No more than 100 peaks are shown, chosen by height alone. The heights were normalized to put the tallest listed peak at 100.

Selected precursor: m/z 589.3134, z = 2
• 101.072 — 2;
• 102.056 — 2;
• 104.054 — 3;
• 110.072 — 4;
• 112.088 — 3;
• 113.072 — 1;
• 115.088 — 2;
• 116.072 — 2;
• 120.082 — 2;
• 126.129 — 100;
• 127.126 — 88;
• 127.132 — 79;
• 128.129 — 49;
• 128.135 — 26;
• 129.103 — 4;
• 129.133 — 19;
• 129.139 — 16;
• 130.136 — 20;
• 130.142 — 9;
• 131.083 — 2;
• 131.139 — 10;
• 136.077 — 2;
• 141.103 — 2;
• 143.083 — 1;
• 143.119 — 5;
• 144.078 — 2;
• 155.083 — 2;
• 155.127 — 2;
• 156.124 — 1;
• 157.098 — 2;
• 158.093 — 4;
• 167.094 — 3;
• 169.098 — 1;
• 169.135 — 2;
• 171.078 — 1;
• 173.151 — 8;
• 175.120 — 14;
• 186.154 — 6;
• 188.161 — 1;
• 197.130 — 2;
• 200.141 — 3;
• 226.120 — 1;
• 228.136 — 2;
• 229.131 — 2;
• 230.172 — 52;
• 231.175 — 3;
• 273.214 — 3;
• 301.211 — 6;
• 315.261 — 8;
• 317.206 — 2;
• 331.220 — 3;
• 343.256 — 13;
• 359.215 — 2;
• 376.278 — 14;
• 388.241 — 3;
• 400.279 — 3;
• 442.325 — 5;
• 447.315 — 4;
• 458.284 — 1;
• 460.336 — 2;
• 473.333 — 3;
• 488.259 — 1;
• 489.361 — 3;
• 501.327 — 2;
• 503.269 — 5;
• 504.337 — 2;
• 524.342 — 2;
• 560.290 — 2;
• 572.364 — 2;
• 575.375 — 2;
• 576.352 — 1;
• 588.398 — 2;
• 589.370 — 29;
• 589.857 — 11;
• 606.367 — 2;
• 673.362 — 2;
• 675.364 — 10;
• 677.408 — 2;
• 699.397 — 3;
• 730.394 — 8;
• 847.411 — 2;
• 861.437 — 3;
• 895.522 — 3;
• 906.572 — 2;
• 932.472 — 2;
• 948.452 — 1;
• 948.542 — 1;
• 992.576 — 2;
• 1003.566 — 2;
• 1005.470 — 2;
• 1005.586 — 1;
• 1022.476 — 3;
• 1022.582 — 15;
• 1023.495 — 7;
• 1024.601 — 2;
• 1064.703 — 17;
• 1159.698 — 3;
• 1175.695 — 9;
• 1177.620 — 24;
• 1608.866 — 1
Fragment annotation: 175.120 y1 +R, 675.364 y7, 847.411 y9 +GD, 331.220 b1 +(tmt)-T, 388.241 b2 +G, 503.269 b3 +D, 560.290 b4 +G, 730.394 b6 +LG, 861.437 b7 +M, 932.472 b8 +A, 158.093 y1-NH3, 229.131 y2-NH3, 1177.620 precursor, 104.054 Imm-M, 112.088 Imm-R-NH3, 230.172 tag ion, 126.129 reporter, 127.126 reporter, 127.132 reporter, 128.129 reporter, 128.135 reporter, 129.133 reporter, 129.139 reporter, 130.136 reporter, 130.142 reporter, 131.139 reporter, 231.175 tag ion M+1
Best candidate: (tmt)-TGDGLGMAAR 99%
Theoretical neutral mass: 1176.6124 Da
Error: -0.1 ppm
From protein: Succinate dehydrogenase flavoprotein subunit (sdhA, Q0K8F9)
Protein positions: 224-233
Protein's organism: Cupriavidus necator
Specificity: one end was not made by the enzyme
Order not fixed by the main ion series: L5-G6

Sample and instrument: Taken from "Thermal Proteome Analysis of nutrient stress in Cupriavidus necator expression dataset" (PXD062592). Sample origin: Cupriavidus necator H16. Sample details: strain: H16; material: cells. Proteins were cut into peptides with trypsin. The instrument in this experiment was Q Exactive. Fragment peaks have been charge-reduced to 1+ wherever their charge could be determined.